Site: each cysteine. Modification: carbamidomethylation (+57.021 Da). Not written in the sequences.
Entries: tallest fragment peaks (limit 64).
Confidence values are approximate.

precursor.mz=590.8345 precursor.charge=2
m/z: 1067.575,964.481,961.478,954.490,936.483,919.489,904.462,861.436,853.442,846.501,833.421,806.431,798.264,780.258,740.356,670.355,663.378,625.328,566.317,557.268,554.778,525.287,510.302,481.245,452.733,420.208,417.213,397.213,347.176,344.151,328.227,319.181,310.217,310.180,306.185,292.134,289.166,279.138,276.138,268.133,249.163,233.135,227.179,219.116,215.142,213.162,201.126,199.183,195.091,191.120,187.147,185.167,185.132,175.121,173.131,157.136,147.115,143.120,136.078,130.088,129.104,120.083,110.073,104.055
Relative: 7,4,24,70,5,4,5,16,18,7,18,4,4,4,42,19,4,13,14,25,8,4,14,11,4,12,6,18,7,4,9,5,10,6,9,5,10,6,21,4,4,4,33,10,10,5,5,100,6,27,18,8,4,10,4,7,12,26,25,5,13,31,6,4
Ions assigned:
m/z 199.183: a2
m/z 954.490: y8
m/z 740.356: y6
m/z 227.179: b2
m/z 136.078: imm. Y
m/z 853.442: y7
m/z 187.147: int(IT-28)
m/z 397.213: y3
m/z 510.302: y4
m/z 625.328: y5
m/z 129.104: y1-18
m/z 147.115: y1
m/z 310.217: b3-18
m/z 215.142: int(IT)
m/z 328.227: b3
m/z 1067.575: y9
m/z 310.180: y2
m/z 130.088: y1-17
m/z 201.126: int(IS)
m/z 936.483: y8-18
m/z 525.287: y9-18^2
m/z 344.151: int(LN(+0.98)D)
m/z 173.131: int(IS-28)
Ranked matches:
1. IITLN(+0.98)DISYK (0.99)
Chemical formula: C54H89N11O18
Theoretical neutral mass: 1179.6387 Da
Precursor error: +13.3 ppm
Share of listed intensity explained: 52%
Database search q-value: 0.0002

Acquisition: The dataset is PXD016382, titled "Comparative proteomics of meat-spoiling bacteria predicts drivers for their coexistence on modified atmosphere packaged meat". Experimental condition: material: bacterial cells; medium: meat simulation medium; time: exponential growth phase. Proteolytic enzyme: trypsin. The peptide ions were fragmented by HCD; the mass spectrometer was Q Exactive HF-X.